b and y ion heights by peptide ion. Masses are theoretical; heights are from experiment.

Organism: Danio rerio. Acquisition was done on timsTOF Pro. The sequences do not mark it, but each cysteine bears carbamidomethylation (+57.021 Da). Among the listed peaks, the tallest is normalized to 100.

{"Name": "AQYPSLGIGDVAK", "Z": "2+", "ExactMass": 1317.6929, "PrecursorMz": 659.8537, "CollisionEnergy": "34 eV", "mz": [1119.604, 956.541, 859.488, 772.456, 660.335, 659.372, 602.351, 489.267, 460.219, 432.245, 363.166, 317.218, 218.150], "int": [42, 67, 19, 34, 44, 57, 40, 100, 32, 46, 63, 36, 24], "annotation": ["y11", "y10", "y9", "y8", "b6", "y7", "y6", "y5", "b4", "y4", "b3", "y3", "y2"]}

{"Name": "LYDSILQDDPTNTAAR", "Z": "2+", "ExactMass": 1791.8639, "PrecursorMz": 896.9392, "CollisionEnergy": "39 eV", "mz": [1201.581, 1088.497, 960.438, 845.411, 833.440, 730.384, 705.382, 592.298, 479.214, 392.182, 317.193], "int": [31, 73, 51, 56, 31, 78, 100, 81, 41, 69, 95], "annotation": ["y11", "y10", "y9", "y8", "b7", "y7", "b6", "b5", "b4", "b3", "y3"]}

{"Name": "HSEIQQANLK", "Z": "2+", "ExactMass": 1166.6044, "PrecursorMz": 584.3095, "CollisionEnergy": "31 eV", "mz": [1030.553, 1021.506, 943.521, 908.422, 814.478, 794.379, 723.342, 701.394, 595.283, 573.336, 467.225, 445.277, 374.240, 354.141, 260.197, 225.098], "int": [42, 20, 10, 38, 71, 64, 83, 14, 29, 42, 100, 41, 54, 56, 57, 51], "annotation": ["y9", "b9", "y8", "b8", "y7", "b7", "b6", "y6", "b5", "y5", "b4", "y4", "y3", "b3", "y2", "b2"]}

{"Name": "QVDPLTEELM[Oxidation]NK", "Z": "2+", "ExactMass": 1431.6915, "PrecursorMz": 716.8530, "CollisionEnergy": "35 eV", "mz": [1205.572, 1172.550, 1090.545, 1025.515, 993.492, 912.431, 880.408, 779.360, 654.346, 650.318, 553.298, 521.275, 408.191, 343.161, 261.156, 228.134], "int": [67, 16, 17, 75, 16, 30, 33, 39, 28, 80, 33, 28, 94, 84, 100, 61], "annotation": ["y10", "b10", "y9", "b9", "y8", "b8", "y7", "y6", "b6", "y5", "b5", "y4", "y3", "b3", "y2", "b2"]}

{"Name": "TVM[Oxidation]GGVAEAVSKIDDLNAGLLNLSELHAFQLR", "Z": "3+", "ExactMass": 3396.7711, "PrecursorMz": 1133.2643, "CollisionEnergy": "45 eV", "mz": [1497.306, 1419.261, 1418.231, 1383.743, 1257.641, 1190.653, 1013.553, 1012.550, 931.455, 922.957, 894.446, 884.510, 841.473, 832.387, 805.954, 777.444, 771.426, 761.350, 720.902, 664.359, 634.367, 632.307, 563.330, 561.270, 550.796, 416.262, 348.159, 288.203, 201.123], "int": [36, 29, 51, 13, 49, 39, 33, 42, 14, 45, 81, 100, 42, 94, 26, 61, 14, 58, 33, 29, 71, 28, 57, 43, 75, 81, 54, 51, 84], "annotation": ["y28^2+", "y26^2+", "b28^2+", "y25^2+", "b25^2+", "y21^2+", "y8", "y18^2+", "b10", "b19^2+", "b18^2+", "y7", "y15^2+", "b9", "y14^2+", "y13^2+", "y6", "b8", "y12^2+", "y11^2+", "y5", "b7", "y4", "b6", "y9^2+", "y3", "b3", "y2", "b2"]}

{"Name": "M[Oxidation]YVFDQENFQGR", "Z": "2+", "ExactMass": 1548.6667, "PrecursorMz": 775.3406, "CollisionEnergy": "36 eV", "mz": [1239.575, 1140.507, 993.438, 929.371, 878.411, 800.328, 750.353, 672.270, 621.310, 557.243, 507.267, 410.174, 360.199, 311.106, 232.140], "int": [15, 27, 54, 16, 18, 12, 43, 21, 47, 12, 24, 100, 16, 20, 11], "annotation": ["y10", "y9", "y8", "b7", "y7", "b6", "y6", "b5", "y5", "b4", "y4", "b3", "y3", "b2", "y2"]}

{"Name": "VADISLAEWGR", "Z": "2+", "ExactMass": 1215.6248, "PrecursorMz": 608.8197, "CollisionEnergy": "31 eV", "mz": [1117.564, 1046.526, 931.500, 818.416, 731.383, 670.377, 618.299, 599.340, 547.262, 486.256, 418.220, 399.224, 286.140, 232.140], "int": [35, 29, 77, 98, 56, 100, 94, 81, 76, 66, 94, 45, 44, 76], "annotation": ["y10", "y9", "y8", "y7", "y6", "b7", "y5", "b6", "y4", "b5", "y3", "b4", "b3", "y2"]}

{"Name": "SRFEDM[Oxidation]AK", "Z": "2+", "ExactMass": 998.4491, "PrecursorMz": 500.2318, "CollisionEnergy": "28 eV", "mz": [853.351, 782.314, 756.323, 635.278, 609.255, 520.251, 391.209, 365.185], "int": [90, 35, 68, 81, 71, 61, 56, 100], "annotation": ["b7", "b6", "y6", "b5", "y5", "b4", "b3", "y3"]}

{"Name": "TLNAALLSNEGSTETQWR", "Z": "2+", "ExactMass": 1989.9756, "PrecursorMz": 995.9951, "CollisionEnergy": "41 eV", "mz": [1520.734, 1407.650, 1294.566, 1207.534, 1093.491, 1027.542, 964.448, 907.427, 898.499, 820.395, 784.456, 719.347, 697.424, 590.305, 584.340, 489.257, 471.256, 400.219, 361.198, 329.182], "int": [14, 34, 22, 58, 60, 23, 50, 12, 14, 38, 76, 60, 37, 43, 56, 100, 69, 83, 28, 70], "annotation": ["y13", "y12", "y11", "y10", "y9", "b10", "y8", "y7", "b9", "y6", "b8", "y5", "b7", "y4", "b6", "y3", "b5", "b4", "y2", "b3"]}

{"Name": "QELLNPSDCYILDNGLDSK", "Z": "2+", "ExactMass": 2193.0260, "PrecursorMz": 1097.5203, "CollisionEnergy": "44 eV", "mz": [1596.721, 1412.636, 1333.609, 1220.525, 1137.579, 1057.462, 974.515, 897.431, 861.431, 782.404, 748.347, 695.372, 633.320, 598.320, 519.277, 484.277, 462.256, 371.193, 349.172, 258.108], "int": [21, 35, 11, 21, 23, 13, 10, 22, 45, 19, 100, 23, 37, 100, 37, 27, 29, 75, 35, 41], "annotation": ["y14", "y12", "b11", "b10", "y10", "b9", "y9", "b8", "y8", "b7", "y7", "b6", "y6", "b5", "y5", "b4", "y4", "b3", "y3", "b2"]}